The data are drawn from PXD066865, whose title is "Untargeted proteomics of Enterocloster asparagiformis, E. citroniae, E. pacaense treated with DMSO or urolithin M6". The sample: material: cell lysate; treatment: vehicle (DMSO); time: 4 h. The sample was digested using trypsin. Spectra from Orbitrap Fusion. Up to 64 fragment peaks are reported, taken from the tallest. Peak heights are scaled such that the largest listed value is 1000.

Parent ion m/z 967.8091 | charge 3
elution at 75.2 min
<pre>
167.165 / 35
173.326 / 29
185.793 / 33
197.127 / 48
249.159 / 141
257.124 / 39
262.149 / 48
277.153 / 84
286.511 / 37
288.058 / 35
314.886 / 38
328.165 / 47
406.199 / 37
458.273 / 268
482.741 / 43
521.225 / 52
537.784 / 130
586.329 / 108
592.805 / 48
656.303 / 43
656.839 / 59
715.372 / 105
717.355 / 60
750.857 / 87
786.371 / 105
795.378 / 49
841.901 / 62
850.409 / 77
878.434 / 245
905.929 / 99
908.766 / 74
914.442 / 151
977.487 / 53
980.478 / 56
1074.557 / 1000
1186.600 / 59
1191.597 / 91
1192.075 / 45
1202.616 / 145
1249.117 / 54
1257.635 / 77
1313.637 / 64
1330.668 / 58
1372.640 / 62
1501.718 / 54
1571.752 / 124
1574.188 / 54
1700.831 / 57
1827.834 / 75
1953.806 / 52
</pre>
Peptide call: IYEDPVRQGQADQAQQPVYEQPVSR 0.99
Cleavages seen: 17 of 24 | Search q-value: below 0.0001 | Taxon: [Clostridium] asparagiforme | Precursor neutral mass: 2900.405 Da | Residues the ladder does not order: I1-Y2, P5-V6, R7-Q10, P22-V23, S24-R25
Labelled peaks: {"262.149": "y2", "458.273": "y4", "586.329": "y5", "715.372": "y6", "878.434": "y7", "977.487": "y8", "1074.557": "y9", "537.784": "y9^2", "1202.616": "y10", "1330.668": "y11", "277.153": "b2", "406.199": "b3", "521.225": "b4", "717.355": "b6", "1186.600": "b10", "1257.635": "b11", "1372.640": "b12", "750.857": "b13^2", "1571.752": "b14", "786.371": "b14^2", "850.409": "b15^2", "1827.834": "b16", "914.442": "b16^2", "592.805": "y10-H2O^2", "1313.637": "y11-NH3", "656.839": "y11-H2O^2", "841.901": "b15-NH3^2", "905.929": "b16-NH3^2", "249.159": "a2", "197.127": "int(PV)", "257.124": "int(QQ)"}